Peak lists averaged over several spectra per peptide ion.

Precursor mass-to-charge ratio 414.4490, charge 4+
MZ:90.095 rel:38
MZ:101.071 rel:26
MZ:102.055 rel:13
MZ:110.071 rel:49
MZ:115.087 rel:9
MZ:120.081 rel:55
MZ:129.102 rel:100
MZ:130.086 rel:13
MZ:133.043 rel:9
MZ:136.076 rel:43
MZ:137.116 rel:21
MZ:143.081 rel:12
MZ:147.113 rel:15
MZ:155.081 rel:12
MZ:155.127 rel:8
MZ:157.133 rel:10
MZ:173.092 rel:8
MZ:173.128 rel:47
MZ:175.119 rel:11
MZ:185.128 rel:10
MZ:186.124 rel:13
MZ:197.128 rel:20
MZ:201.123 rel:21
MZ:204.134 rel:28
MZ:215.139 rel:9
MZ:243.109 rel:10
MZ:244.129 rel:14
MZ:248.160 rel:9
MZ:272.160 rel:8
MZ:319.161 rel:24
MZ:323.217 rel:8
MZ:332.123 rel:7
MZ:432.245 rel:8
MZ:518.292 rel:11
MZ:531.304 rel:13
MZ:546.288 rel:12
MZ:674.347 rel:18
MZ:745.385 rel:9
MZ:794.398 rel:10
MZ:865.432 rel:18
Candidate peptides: {"TVAAM(+15.99)SDFAAGANIDGK": 0.99}
Calculated monoisotopic mass: 1653.7668 Da
From protein: Proline--tRNA ligase (proS, P16659)
Location: 352-368
Peak annotations: Imm-F = 120.081, y1-H2O = 129.102, y1-NH3 = 130.086, y1 = 147.113, a2 = 173.128, y2-H2O = 186.124, b2 = 201.123, y2 = 204.134, GAN internal = 243.109, b3 = 272.160, y3 = 319.161, y4 = 432.245, y5 = 546.288, y7 = 674.347, y8 = 745.385

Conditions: Derived from Escherichia coli. Fragmentation used: HCD.